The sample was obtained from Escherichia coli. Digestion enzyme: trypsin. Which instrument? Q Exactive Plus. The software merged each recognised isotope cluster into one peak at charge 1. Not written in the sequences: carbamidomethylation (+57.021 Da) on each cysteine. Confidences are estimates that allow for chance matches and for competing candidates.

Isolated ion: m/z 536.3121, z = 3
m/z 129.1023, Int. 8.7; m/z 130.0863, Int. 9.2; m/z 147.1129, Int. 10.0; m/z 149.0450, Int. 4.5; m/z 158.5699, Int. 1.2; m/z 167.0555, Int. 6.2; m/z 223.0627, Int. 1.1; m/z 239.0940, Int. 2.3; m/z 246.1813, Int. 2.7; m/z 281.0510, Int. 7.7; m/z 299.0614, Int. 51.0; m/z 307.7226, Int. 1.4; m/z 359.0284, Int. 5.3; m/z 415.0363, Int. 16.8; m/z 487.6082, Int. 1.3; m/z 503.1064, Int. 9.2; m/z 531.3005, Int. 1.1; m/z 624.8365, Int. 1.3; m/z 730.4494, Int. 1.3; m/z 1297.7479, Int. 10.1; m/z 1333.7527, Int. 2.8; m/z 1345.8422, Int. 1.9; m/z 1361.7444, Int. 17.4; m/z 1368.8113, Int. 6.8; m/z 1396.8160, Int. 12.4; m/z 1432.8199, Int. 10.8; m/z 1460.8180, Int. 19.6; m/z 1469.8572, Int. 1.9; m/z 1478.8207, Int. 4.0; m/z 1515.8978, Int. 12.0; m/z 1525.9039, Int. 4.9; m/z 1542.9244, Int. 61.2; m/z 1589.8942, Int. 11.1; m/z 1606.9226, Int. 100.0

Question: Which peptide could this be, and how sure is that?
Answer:
1. M(+15.99)NIRPLHDRVIVK (prob. 0.99)

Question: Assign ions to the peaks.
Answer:
m/z 1606.9226: precursor
m/z 1460.8180: b12
m/z 1361.7444: b11
m/z 1396.8160: b12-CH4SO
m/z 1432.8199: a12
m/z 1297.7479: b11-CH4SO
m/z 147.1129: y1
m/z 130.0863: y1-NH3
m/z 129.1023: y1-H2O
m/z 1333.7527: a11
m/z 246.1813: y2
m/z 1345.8422: y11
m/z 307.7226: y5²⁺
m/z 730.4494: y12²⁺
m/z 624.8365: b10²⁺

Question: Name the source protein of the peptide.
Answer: Co-chaperonin GroES (groES, P0A6G1), residues 1 to 13.

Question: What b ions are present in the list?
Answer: b10, b11 and b12.